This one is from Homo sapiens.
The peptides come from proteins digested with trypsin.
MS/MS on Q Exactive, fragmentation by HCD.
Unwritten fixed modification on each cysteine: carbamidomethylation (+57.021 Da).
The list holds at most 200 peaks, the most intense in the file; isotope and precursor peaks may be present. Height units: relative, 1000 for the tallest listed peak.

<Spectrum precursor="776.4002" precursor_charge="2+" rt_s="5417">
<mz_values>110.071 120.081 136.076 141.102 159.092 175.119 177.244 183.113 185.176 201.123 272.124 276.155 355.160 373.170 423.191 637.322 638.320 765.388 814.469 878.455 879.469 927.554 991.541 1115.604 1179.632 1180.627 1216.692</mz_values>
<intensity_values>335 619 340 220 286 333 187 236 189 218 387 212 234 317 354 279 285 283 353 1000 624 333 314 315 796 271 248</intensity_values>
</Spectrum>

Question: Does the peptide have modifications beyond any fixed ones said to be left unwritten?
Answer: Yes. Modification list: oxidation on M12.

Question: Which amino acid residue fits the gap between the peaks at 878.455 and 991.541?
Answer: Delta = 113.086; match: leucine or isoleucine (L/I) (residue mass 113.084).

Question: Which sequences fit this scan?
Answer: GDVTSTILQTIM[Oxidation]EK
Reliability: very strong, 99%
Lower-ranked matches: n/a

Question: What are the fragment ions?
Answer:
183.11: internal VT-H2O
201.12: internal VT
272.12: b3
276.16: y2
355.16: b4-H2O
373.17: b4
423.19: y3
637.32: y5
765.39: y6
814.47: y7-CH4SO
878.46: y7
927.55: y8-CH4SO
991.54: y8
1179.63: y10
1180.63: y10 isotope

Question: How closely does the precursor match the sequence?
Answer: Theoretical m/z 776.4004; mass error -0.2 ppm.

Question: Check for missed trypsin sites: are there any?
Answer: It has none.

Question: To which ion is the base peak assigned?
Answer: m/z 878.455, ion y7, the last 7 residues (LQTIMEK), charge 1+.

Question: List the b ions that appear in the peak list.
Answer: b3 and b4.